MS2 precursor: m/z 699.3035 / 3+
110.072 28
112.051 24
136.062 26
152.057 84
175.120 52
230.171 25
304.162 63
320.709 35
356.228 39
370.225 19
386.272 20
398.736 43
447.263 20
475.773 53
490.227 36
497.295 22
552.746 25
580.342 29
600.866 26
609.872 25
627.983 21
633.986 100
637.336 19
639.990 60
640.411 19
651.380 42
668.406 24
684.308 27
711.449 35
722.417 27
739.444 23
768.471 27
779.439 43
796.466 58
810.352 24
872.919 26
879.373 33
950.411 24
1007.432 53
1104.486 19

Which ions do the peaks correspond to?
immonium H at 110.072 | y1 at 175.120 | cleaved tag at 230.171 | y2 at 304.162 | b6^2+ at 370.225 | b1 at 386.272 | b7^2+ at 398.736 | b8^2+ at 447.263 | b9^2+ at 475.773 | y4 at 490.227 | b4-NH3 at 580.342 | a5 at 640.411 | b5-NH3 at 651.380 | b5 at 668.406 | y6 at 684.308 | a6 at 711.449 | b6-NH3 at 722.417 | b6 at 739.444 | a7 at 768.471 | b7-NH3 at 779.439 | b7 at 796.466 | y8-H3PO4 at 810.352

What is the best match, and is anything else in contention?
[TMT6plex]-RGPGAAGPGAS[Phospho]GS[Phospho]GHGEER
Certainty: 0.99

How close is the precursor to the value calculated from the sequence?
With a calculated m/z of 699.3018, the error comes to +2.4 ppm.

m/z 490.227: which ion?
The identity of the m/z 490.227 peak is y4: the last 4 residues (GEER), charge 1+.

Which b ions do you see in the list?
b1, b5, b6, b7, b8 and b9.

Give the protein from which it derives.
Alpha-2A adrenergic receptor (Adra2a, Q01338), residues 350 to 368.